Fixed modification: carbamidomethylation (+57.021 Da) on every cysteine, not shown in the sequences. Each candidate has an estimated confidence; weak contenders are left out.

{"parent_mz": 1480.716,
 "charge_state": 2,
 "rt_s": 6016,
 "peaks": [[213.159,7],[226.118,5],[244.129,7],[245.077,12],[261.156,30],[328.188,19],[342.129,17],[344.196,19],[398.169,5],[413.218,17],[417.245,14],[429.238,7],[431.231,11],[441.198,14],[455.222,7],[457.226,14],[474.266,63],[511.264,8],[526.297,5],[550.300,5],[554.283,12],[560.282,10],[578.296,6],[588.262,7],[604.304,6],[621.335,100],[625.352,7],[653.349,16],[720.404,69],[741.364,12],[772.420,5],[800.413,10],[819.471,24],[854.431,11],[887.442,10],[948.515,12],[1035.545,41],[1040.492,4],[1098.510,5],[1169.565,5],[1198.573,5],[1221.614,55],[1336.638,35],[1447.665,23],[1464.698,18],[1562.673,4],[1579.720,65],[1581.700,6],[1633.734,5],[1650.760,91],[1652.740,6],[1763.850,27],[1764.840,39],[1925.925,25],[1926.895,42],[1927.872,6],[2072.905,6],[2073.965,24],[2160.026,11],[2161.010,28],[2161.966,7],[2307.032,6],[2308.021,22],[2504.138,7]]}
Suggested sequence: LVDEPVFSFYLADQDGESEVVFGGVNK [99%]
Mods: none
Chemical formula: C135H198N30O45
Calculated mass: 2959.4127 Da
Cleavages seen: 22 of 26
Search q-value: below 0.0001
Observed mass: 2959.417 Da
Order not fixed by the main ion series: L1-V2, G16-E17, G24-V25, N26-K27
Peaks accounted for:
261.16  y_2
417.25  y_4
474.27  y_5
621.34  y_6
720.40  y_7
819.47  y_8
948.52  y_9
1035.55  y_10
1221.61  y_12
1336.64  y_13
1464.70  y_14
1579.72  y_15
1650.76  y_16
1763.85  y_17
1926.90  y_18
2073.97  y_19
2161.01  y_20
213.16  b_2
328.19  b_3
457.23  b_4
554.28  b_5
653.35  b_6
800.41  b_7
887.44  b_8
244.13  y_2-NH3
604.30  y_6-NH3
1447.67  y_14-NH3
1633.73  y_16-NH3
625.35  a_6
772.42  a_7
245.08  internal-DE
342.13  internal-DEP
344.20  internal-PVF
398.17  internal-SFY
431.23  internal-PVFS
441.20  internal-VDEP
578.30  internal-PVFSF
741.36  internal-PVFSFY
1764.84  y_17 M+1

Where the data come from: This sample is of Sordaria macrospora origin. Sample conditions: strain: R19027 (wild type); genotype: wild type; genome: PRJNA391581; material: mycelium; time: 7 days; medium: BMM liquid medium; method: trypsin digestion, pH 8. Cleaved with trypsin.